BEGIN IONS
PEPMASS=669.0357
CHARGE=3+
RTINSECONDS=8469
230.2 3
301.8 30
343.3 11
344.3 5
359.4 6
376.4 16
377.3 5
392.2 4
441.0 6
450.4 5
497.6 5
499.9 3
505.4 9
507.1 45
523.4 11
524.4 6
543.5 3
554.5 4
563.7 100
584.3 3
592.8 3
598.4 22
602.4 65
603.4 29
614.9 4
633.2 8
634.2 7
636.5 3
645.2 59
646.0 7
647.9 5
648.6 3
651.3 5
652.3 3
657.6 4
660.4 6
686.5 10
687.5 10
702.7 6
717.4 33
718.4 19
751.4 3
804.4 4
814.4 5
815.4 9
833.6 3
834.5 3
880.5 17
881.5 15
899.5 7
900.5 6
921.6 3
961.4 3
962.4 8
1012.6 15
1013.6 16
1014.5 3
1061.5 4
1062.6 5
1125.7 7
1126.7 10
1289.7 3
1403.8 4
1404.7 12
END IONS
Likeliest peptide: [+229.1629]-IPTNDELLYDPEK[+229.1629] (confident, 99%)
PTMs: a TMT 6/10/11-plex tag on the N-terminus and a TMT 6/10/11-plex tag on K13; Bond coverage: 8 of 12; Organism: Homo sapiens; Order not shown by the fragments: P2-E6
Annotated peaks: 301.8 y3 2+, 343.3 b1, 376.4 y1, 377.3 y1 M+1, 450.4 b6 2+, 505.4 y2, 507.1 b7 2+, 523.4 b3-H2O, 563.7 b8 2+, 584.3 y3-H2O, 602.4 y3, 603.4 y3 M+1, 645.2 b9 2+, 717.4 y4, 718.4 y4 M+1, 815.4 b12 2+, 880.5 y5, 899.5 b6, 1012.6 b7, 1125.7 b8, 1403.8 b10

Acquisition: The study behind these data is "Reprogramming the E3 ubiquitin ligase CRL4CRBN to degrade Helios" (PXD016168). The sample was prepared from Homo sapiens. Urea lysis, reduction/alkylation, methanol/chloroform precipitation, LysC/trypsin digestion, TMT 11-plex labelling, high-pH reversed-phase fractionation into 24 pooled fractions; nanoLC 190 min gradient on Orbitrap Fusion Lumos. Sample details: run type: fraction series; strain: Jurkat; material: cells; health: T-cell acute lymphoblastic leukemia cell line; time: 4 hours; tmt channels: vehicle (DMSO) x3, ALV1 1 µM, ALV2 1 µM; fraction: 7. For digestion, trypsin was used. Instrument: Orbitrap Fusion Lumos; fragmentation: CID. Fragment masses are of low resolution, good to about 0.5 m/z.